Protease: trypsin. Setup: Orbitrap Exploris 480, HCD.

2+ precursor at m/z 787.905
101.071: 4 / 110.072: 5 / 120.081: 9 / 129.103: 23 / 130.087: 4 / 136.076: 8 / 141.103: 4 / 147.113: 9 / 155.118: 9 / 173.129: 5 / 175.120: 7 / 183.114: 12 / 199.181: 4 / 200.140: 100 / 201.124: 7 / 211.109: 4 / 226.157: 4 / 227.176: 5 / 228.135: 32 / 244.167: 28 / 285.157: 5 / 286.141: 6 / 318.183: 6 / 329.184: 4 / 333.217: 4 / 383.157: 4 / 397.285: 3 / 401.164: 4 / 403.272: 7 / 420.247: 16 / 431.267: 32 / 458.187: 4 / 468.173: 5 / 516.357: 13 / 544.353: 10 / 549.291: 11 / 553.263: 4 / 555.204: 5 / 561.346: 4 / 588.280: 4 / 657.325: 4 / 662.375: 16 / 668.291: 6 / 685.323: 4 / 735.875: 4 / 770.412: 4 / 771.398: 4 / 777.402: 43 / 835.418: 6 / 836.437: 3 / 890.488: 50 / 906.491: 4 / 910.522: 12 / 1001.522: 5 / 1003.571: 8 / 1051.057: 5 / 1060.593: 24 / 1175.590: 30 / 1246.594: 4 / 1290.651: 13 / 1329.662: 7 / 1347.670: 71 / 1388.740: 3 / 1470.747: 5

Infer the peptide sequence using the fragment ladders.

Taking the precursor at m/z 787.905 with its charge of 2+, we get a neutral mass of 1573.795 Da.

y series, reading in from the C-terminus, initial value water plus a proton (19.018):
y1 147.113: +128.095 = K
y3 333.217: +186.104 = a gap that may be S + V (this step gives no order)
y4 420.247: +87.030 = S
y5 549.291: +129.044 = E
y6 662.375: +113.084 = L/I
y7 777.402: +115.027 = D
y8 890.488: +113.086 = L/I
y9 1003.571: +113.083 = L/I
y10 1060.593: +57.022 = G
y12 1290.651: +230.058 = perhaps D + D
y13 1347.670: +57.019 = G
Beyond the last y ion, up to the whole peptide (MH+): 227.13 = a gap that may be A + R, or L/I + N, or Q + V (this step gives no order)

The b ladder begins at 1.007 (a proton) and is read from the N-terminus:
b2 228.135: +227.128 = a gap that may be A + R, or L/I + N, or Q + V (this step gives no order)
b3 285.157: +57.022 = G
b(n) 685.323: +400.166 = an unread stretch

Putting the steps together: {227.128}G{230.058}GLLDLES{186.104}K. This is not a full sequence. L is written for L/I.

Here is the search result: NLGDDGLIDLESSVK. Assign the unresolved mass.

NL accounts for the 227.128 gap (calc. 227.127).
DD accounts for the 230.058 gap (calc. 230.054).
SV accounts for the 186.104 gap (calc. 186.100).
Peptide mass: 1573.784 Da (calculated).

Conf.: very strong, 99%
Annotation: y1-H2O 129.103, y1-NH3 130.087, y1 147.113, int. LI-CO 199.181, a2 200.140, b2-NH3 211.109, int. LI 227.176, b2 228.135, b3 285.157, int. LGD 286.141, y3 333.217, b4-NH3 383.157, y4 420.247, y5 549.291, b6-NH3 555.204, a7 657.325, y6 662.375, b7-NH3 668.291, b7 685.323, y7 777.402, y8 890.488, y9 1003.571, y10 1060.593, y12 1290.651, y13-H2O 1329.662, y13 1347.670